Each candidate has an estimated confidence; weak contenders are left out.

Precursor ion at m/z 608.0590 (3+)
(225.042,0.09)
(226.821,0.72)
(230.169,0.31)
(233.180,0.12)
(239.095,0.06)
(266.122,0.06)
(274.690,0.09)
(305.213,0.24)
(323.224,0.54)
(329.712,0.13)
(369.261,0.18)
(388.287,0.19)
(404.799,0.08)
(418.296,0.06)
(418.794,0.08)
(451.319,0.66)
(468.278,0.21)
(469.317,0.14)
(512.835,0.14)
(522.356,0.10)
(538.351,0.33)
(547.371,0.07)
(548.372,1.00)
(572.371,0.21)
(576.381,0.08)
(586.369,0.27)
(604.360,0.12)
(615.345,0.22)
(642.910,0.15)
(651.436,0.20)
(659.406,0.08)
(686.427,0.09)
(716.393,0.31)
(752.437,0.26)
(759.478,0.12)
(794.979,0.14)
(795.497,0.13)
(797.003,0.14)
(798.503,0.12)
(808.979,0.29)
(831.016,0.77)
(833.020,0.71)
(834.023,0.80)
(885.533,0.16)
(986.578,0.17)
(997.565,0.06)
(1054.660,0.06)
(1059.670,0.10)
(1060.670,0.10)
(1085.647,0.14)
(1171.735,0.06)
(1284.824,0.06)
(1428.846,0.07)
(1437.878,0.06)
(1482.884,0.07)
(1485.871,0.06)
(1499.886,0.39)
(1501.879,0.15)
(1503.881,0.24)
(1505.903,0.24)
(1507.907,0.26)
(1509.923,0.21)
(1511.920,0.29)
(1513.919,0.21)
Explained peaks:
y(1) +K(+304.21) 451.32
y(2) +S 538.35
y(3) +L 651.44
y(4) +F 798.50
y(5) +S 885.53
y(6) +T 986.58
y(7) +V 1085.65
b(1)(2+) +(+304.21)-K(+304.21) 369.26
b(2)(2+) +V 418.79
b(3)(2+) +T 469.32
b(4)(2+) +S 512.84
b(5) +F 1171.74
b(5)(2+) 586.37
b(6) +L 1284.82
b(6)(2+) 642.91
b(7)(2+) +S 686.43
whole tag 305.21
Top candidate: (+304.21)-K(+304.21)VTSFLSK(+304.21) (confidence 0.99)
PTMs: a TMTpro tag on the N-terminus, a TMTpro tag on K1 and a TMTpro tag on K8
Chemical formula: C66[13C]21H147N13[15N]6O21
Calculated monoisotopic mass: 1821.1546 Da
Mass error: +0.3 ppm
Intensity explained: 23%
Organism: Bdellovibrio bacteriovorus
Observed mass: 1821.155 Da

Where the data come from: Taxonomy: Bdellovibrio bacteriovorus HD100. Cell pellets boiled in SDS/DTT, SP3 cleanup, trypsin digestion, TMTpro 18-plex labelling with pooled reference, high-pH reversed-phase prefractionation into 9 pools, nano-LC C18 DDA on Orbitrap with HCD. Experimental condition: strain: HD100 and K-12 MG1655; material: cell pellet; genotype: wild type; medium: Ca/HEPES buffer. The proteins had been digested by trypsin. What were the spectra measured on? Orbitrap Fusion Lumos.